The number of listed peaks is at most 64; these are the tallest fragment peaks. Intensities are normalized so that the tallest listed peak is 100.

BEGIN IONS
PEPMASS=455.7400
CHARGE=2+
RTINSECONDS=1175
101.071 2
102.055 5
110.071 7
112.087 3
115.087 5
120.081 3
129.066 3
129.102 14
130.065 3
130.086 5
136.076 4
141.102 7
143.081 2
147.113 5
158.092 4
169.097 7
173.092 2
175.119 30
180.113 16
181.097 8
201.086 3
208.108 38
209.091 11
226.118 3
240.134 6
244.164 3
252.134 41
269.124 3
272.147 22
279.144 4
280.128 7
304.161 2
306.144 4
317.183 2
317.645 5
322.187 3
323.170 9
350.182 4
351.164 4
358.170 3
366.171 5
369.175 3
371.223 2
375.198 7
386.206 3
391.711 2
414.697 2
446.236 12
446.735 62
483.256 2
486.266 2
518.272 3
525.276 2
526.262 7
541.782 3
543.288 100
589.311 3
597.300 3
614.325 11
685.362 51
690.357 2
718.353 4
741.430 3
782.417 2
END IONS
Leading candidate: QPAAPAAER
Estimated confidence: high
Also possible: none
Chemical formula: C38H63N13O13
Monoisotopic mass: 909.4668 Da
Precursor error: -1.5 ppm
From protein: Nucleosome-remodeling factor subunit BPTF (BPTF, Q12830)
Organism: Homo sapiens
Annotation: 175.119 (y1); 304.161 (y2); 375.198 (y3); 446.236 (y4); 543.288 (y5); 272.147 (y5(2+)); 614.325 (y6); 685.362 (y7); 782.417 (y8); 391.711 (y8(2+)); 226.118 (b2); 158.092 (y1-17); 358.170 (y3-17); 525.276 (y5-18); 526.262 (y5-17); 597.300 (y6-17); 208.108 (b2-18); 209.091 (b2-17); 279.144 (b3-18); 280.128 (b3-17); 350.182 (b4-18); 351.164 (b4-17); 518.272 (b6-18); 589.311 (b7-18); 718.353 (b8-18); 101.071 (a1); 446.735 (precursor-18(2+)); 115.087 (internal-AA-28); 141.102 (internal-PA-28); 143.081 (internal-AA); 169.097 (internal-PA); 173.092 (internal-AE-28); 201.086 (internal-AE); 240.134 (internal-PAA); 369.175 (internal-PAAE); 102.055 (immonium E); 112.087 (immonium R-17)

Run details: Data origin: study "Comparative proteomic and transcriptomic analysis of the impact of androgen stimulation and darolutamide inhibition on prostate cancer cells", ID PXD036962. The analysed material came from Homo sapiens. Androgen-sensitive VCaP prostate cancer cells were stimulated with the synthetic androgen R1881 and treated with the AR antagonist darolutamide, and profiled by label-free proteomics at two time points. The study compares protein responses with transcript responses to androgen stimulation and AR inhibition. VCaP cells lysed in 5% SDS, trypsin digestion (S-trap), high-pH reverse phase fractionation into 6 fractions, 2 h nanoLC-MS/MS on Q Exactive Plus, label-free quantification with MaxQuant. Recorded for this sample: strain: VCaP; material: prostate cancer cell line. The protease here was trypsin. For these measurements the instrument was Q Exactive Plus and fragmentation was done by HCD.